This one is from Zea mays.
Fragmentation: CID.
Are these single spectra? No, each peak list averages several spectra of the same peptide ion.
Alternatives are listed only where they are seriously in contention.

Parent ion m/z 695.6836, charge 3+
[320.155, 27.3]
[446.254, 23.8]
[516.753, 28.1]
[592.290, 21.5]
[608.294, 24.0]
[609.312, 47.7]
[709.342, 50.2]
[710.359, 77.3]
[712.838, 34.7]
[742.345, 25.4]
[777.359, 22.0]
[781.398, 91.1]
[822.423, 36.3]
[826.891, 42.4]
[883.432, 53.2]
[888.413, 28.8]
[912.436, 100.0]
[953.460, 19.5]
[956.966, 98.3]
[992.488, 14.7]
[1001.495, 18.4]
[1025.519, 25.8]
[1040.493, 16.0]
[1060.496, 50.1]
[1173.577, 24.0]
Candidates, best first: {"TAFIVEHDFIMATYLADK": "high"}
Elemental formula: C97H145N21O28S
Calculated monoisotopic mass: 2084.0289 Da
Matched intensity: 75%
Cleavages seen: 12 of 17
Stretches of unproven order: H7-F9, L15-K18
Assigned peaks:
320.155: b3
446.254: y4
592.290: y5-NH3
609.312: y5
710.359: y6
712.838: y12²⁺
777.359: y13²⁺
781.398: y7
826.891: y14²⁺
883.432: y15²⁺
912.436: y8
956.966: y16²⁺
992.488: y17²⁺
1025.519: y9
1060.496: b9
1173.577: b10